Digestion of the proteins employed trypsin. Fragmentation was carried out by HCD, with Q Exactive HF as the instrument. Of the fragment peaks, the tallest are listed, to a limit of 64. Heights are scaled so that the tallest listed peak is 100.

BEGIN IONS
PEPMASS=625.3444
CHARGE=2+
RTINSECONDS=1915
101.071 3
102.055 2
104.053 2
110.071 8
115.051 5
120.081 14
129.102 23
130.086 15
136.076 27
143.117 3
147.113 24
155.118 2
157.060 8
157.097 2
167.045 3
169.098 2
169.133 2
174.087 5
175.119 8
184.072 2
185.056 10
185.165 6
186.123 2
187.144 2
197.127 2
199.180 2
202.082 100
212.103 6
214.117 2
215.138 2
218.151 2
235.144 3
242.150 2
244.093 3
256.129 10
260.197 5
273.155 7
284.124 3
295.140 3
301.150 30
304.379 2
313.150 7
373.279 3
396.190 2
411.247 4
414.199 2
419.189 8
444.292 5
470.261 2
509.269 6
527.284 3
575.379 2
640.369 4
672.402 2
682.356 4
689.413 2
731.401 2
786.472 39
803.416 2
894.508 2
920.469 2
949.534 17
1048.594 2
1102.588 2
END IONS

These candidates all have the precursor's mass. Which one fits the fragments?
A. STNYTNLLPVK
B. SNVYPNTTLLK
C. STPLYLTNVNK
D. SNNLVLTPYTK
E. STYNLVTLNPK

SNVYPNTTLLK, candidate B. Totals of matched b and y ions: 1 for A, 10 for B, 1 for C, 4 for D and 1 for E.

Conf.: confident, 99%
What each peak is: y1 +K (147.113); y2 +L (260.197); y3 +L (373.279); y5 +TT (575.379); y6 +N (689.413); y7 +P (786.472); y8 +Y (949.534); y9 +V (1048.594); b2 +SN (202.082); b3 +V (301.150); y1-H2O (129.102); y1-NH3 (130.086); y6-NH3 (672.402); b2-H2O (184.072); b2-NH3 (185.056); b3-NH3 (284.124); a2 (174.087); a3 (273.155); NV-CO internal (186.123); TL-CO internal (187.144); TL-H2O internal (197.127); PN internal (212.103); NV internal (214.117); TL internal (215.138); PNT-H2O internal (295.140); PNT internal (313.150); PNTT internal (414.199); PNTTL internal (527.284); PNTTLL internal (640.369); imm(Y) (136.076)